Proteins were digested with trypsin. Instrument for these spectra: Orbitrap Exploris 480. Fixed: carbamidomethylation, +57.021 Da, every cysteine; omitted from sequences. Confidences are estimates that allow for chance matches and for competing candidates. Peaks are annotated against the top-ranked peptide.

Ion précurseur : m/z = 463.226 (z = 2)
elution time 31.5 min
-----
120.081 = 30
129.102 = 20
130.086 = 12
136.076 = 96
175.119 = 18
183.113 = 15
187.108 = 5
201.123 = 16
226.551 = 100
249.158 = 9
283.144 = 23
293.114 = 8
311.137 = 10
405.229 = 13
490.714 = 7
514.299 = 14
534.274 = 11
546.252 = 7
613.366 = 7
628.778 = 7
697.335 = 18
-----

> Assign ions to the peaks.
175.119,y1 +R
405.229,y3 +VM
534.274,y4 +E
697.335,y5 +Y
201.123,a2
136.076,Y immonium

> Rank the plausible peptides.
{"EVYEVMR": "very strong"}

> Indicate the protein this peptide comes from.
Kinesin-domain-containing protein (DAEQUDRAFT_728724, A0A165P3W7, Daedalea quercina), residues 186 to 192 (shared; other genes: 1).

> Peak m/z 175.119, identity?
Peak at m/z 175.119, assigned y1: the last residue (R), charge 1+.